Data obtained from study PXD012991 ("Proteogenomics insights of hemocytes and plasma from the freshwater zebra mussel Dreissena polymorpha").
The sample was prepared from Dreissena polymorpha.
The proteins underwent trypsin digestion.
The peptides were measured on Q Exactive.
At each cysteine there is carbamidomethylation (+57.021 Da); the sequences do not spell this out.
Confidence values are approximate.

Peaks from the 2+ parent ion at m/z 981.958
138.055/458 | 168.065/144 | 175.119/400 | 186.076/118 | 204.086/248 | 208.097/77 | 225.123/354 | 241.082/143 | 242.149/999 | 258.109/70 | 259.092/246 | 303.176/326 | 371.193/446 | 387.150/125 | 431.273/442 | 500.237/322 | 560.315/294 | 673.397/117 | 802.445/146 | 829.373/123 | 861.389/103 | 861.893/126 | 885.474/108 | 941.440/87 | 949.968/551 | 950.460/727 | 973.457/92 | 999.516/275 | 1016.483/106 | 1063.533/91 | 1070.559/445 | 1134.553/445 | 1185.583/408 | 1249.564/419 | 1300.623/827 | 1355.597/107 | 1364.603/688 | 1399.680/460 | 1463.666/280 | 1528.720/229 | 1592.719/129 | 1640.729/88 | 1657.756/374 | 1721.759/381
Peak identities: 175.119 [y1], 303.176 [y2], 431.273 [y3], 560.315 [y4], 673.397 [y5], 802.445 [y6], 1063.533 [y8], 1134.553 [y9], 1249.564 [y10], 1364.603 [y11], 1463.666 [y12], 1592.719 [y13], 1721.759 [y14], 861.389 [y14²⁺], 242.149 [b2], 371.193 [b3], 500.237 [b4], 885.474 [y7-CH4SO], 999.516 [y8-CH4SO], 1070.559 [y9-CH4SO], 1185.583 [y10-CH4SO], 1399.680 [y12-CH4SO], 1528.720 [y13-CH4SO], 1657.756 [y14-CH4SO], 225.123 [b2-NH3], 973.457 [precursor-NH3²⁺], 241.082 [internal-EE-H2O], 258.109 [internal-QE], 259.092 [internal-EE], 387.150 [internal-QEE], 861.893 [y14²⁺ M+1]
Possible peptides:
  LQEEVDDANM[Oxidation]ELEKQR, probability 0.99
Modified residues: oxidation on M10
Monoisotopic mass: 1961.9000 Da
Bonds covered: 13 of 15
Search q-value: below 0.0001
Protein match: Myosin motor domain-containing protein (DPMN_026642, A0A9D4RDQ0)
Location: 1318-1333
Protein's organism: Dreissena polymorpha
Order not fixed by the main ion series: L1-Q2, N9-M10